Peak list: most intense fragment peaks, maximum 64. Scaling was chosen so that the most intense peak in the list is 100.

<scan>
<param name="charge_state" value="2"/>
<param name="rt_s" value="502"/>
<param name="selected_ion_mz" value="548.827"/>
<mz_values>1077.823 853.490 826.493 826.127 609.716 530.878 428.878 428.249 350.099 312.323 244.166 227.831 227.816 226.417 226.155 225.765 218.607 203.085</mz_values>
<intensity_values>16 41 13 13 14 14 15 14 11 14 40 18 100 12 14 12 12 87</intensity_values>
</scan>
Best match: AGATVRLPSPK
ID confidence: 30%
Competing matches: AGATVRIPSPK (30%); something else (40%)
The sequence fits with Ile and with Leu.
Precursor neutral mass: 1095.639 Da
Labelled peaks (best match):
226.155  y2-H2O
244.166  y2
428.249  y4
853.490  b9

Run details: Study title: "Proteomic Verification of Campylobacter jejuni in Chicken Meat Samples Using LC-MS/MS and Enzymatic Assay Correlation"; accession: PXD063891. The sample: material: bacterial colonies isolated from retail chicken meat; medium: selective agar, microaerobic, 37 °C; extract: whole-cell lysate, in-gel trypsin digest. Proteolysis: trypsin. Measurements were performed with Orbitrap Exploris 240 as the instrument.